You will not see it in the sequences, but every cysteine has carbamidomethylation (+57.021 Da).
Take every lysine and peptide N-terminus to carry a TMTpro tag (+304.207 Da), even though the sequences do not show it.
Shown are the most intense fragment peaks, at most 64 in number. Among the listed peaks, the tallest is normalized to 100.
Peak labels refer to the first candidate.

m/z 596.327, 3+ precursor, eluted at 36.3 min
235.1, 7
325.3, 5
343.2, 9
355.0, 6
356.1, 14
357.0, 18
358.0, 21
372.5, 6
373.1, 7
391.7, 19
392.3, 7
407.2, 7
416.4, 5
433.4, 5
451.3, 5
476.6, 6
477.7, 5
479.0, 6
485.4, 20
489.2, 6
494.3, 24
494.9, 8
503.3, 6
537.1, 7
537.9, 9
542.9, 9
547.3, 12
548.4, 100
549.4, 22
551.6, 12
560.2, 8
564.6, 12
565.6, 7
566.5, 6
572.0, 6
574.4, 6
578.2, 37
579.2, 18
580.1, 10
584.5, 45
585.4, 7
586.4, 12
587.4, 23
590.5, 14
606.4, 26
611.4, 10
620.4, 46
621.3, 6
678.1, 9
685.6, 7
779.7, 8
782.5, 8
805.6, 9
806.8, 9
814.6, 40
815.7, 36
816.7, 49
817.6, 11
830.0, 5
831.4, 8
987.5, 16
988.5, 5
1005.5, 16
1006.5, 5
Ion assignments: y1 451.3 | y2 548.4 | y3 685.6 | y4 782.5 | y4^2+ 391.7 | y6^2+ 479.0 | y10^2+ 678.1 | b5 831.4 | b5^2+ 416.4 | b7 1005.5 | b8^2+ 551.6 | b9^2+ 620.4 | b7-H2O 987.5 | b7-H2O^2+ 494.3 | b8-H2O^2+ 542.9 | b9-H2O^2+ 611.4 | p-H2O^3+ 590.5 | y2 13C 549.4 | b7-H2O 13C 988.5 | b7 13C 1006.5
Putative peptide: QSHSSSSPHPK (secure)
Modifications: only the fixed ones
Share of listed intensity explained: 37%
Backbone bonds with an ion: 6 of 10
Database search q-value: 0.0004
Protein's organism: Homo sapiens
Measured neutral mass: 1785.959 Da

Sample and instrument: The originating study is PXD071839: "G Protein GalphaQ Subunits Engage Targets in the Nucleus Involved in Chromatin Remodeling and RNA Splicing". Species of origin: Homo sapiens. Sample conditions: strain: HEK293A; material: cells; extract: streptavidin pulldown of biotinylated proteins; multiplexed conditions: Galphaq(Q209L)-TurboID, Galphaq(wild type)-TurboID, TurboID-CaaX control. Digested with trypsin. Spectra were acquired by CID fragmentation; the instrument was Orbitrap Fusion. Low-resolution MS/MS; allow 0.5 m/z on fragment masses.